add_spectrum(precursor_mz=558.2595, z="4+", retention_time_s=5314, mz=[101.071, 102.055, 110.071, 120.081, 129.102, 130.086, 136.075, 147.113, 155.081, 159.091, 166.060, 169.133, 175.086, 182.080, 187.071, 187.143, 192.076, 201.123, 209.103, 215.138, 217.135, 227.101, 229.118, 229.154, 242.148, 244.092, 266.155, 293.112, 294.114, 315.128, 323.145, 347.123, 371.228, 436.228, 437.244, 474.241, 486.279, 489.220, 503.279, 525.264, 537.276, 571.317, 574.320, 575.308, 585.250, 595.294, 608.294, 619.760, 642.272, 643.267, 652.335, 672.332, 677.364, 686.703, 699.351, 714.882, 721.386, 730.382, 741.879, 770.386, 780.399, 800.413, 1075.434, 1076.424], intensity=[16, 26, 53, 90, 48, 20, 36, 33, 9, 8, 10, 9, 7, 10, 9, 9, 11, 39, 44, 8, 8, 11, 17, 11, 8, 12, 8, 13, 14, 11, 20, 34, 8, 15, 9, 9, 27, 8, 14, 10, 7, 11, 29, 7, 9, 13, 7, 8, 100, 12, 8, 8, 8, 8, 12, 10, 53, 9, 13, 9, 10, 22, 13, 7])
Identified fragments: 147.113 (y1 +K); 503.279 (y4 +DQI); 574.320 (y5 +A); 721.386 (y6 +F); 474.241 (y8 2+ +PE); 209.103 (b2 +AH); 323.145 (b3 +N); 436.228 (b4 +I); 585.250 (b10 2+); 642.272 (b11 2+ +N); 129.102 (y1-H2O); 130.086 (y1-NH3); 371.228 (y3-NH3); 187.071 (int. AD); 227.101 (int. PE); 242.148 (int. QI); 244.092 (int. DQ); 315.128 (int. ADQ); 489.220 (int. SRMN); 101.071 (Imm-Q); 102.055 (Imm-E); 110.071 (Imm-H); 120.081 (Imm-F)
Candidate: AHNIEDDSRMNPEFADQIK 99%
Modified residues: none
Theoretical neutral mass: 2229.0120 Da
Precursor error: -1.4 ppm
Intensity explained: 56%
Cleavages seen: 9 of 18
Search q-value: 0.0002
Source protein: ERC protein 2 (ERC2, O15083)
Residues: 688-706
Neutral mass: 2229.009 Da

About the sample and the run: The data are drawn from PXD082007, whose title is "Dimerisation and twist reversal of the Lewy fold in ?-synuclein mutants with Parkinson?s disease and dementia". Organism(s): Homo sapiens. Recorded for this sample: material: brain; extract: sarkosyl-insoluble fraction; method: label-free LC-MS/MS, Q Exactive Plus. Proteolysis: trypsin. These are HCD spectra.